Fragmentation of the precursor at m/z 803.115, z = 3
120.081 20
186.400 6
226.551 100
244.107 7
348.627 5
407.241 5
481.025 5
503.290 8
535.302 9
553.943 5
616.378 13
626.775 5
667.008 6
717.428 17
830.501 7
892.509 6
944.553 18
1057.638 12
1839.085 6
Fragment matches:
407.241,b4
503.290,y5
535.302,b5
616.378,y6
717.428,y7
830.501,y8
944.553,y9
1057.638,y10
ID: LHGVQPLSSQTTTLNLTLGSLAR (very likely)
Modifications: none | Formula: C104H179N31O34 | Calculated mass: 2406.3231 Da | Intensity explained: 34% | Bonds covered: 8 of 22 | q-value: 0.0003 | Protein: xylan 1,4-beta-xylosidase (FOMPIDRAFT_85022, S8E7L3) | Location: 693-715 | Neutral mass: 2406.323 Da | Order not fixed by the main ion series: L1-V4, P6-T13, G19-R23

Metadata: The specimen is from Fomitopsis pinicola. Digestion protease: trypsin. Measured on Orbitrap Exploris 480.